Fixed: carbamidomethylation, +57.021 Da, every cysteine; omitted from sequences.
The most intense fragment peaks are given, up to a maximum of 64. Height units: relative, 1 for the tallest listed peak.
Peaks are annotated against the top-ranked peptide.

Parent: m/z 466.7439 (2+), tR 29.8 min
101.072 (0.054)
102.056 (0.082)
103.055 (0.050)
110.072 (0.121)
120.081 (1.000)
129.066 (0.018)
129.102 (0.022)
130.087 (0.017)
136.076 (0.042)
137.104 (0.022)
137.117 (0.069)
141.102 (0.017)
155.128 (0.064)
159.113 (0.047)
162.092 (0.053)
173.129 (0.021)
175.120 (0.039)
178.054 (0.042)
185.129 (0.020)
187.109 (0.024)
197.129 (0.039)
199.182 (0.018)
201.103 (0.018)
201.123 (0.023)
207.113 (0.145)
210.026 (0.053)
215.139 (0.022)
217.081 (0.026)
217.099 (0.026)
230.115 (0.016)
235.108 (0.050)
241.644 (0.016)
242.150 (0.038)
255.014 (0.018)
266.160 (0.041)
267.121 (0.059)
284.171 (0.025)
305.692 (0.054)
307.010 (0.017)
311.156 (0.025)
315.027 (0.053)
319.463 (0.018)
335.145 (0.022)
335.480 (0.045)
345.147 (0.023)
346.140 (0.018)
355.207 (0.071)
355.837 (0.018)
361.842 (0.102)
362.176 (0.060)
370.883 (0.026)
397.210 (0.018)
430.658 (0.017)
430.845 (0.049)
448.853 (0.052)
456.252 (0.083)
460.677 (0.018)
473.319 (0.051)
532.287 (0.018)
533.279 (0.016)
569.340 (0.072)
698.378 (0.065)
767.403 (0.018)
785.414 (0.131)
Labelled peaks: 155.128 [y1 +K[Label:13C(6)15N(2)]], 284.171 [y2 +E], 355.207 [y3 +A], 456.252 [y4 +T], 569.340 [y5 +L], 698.378 [y6 +E], 785.414 [y7 +S], 235.108 [b2 +FS], 137.117 [y1-H2O], 266.160 [y2-H2O], 767.403 [y7-H2O], 217.099 [b2-H2O], 346.140 [b3-H2O], 207.113 [a2], 197.129 [int. LT-H2O], 215.139 [int. LT], 217.081 [int. SE], 102.056 [E immonium], 120.081 [F immonium]
Hits:
1. FSELTAEK[Label:13C(6)15N(2)], probability 0.99
Modifications: a heavy SILAC label on K8; Chemical formula: C35[13C]6H65N7[15N]2O15; Theoretical neutral mass: 931.4742 Da; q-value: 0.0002; Protein: T-complex protein 1 subunit epsilon (CCT5, P48643); Precursor neutral mass: 931.473 Da

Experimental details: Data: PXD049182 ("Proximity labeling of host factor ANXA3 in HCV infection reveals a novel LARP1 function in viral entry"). Conditions of this sample: organism: Homo sapiens; hepatitis C virus; strain: Huh7.5; material: cell lysate streptavidin pull-down; extract: biotinylated proteins, streptavidin enrichment, in-gel trypsin digest. Digestion of the proteins employed trypsin. Mass spectrometer Q Exactive, fragmentation HCD.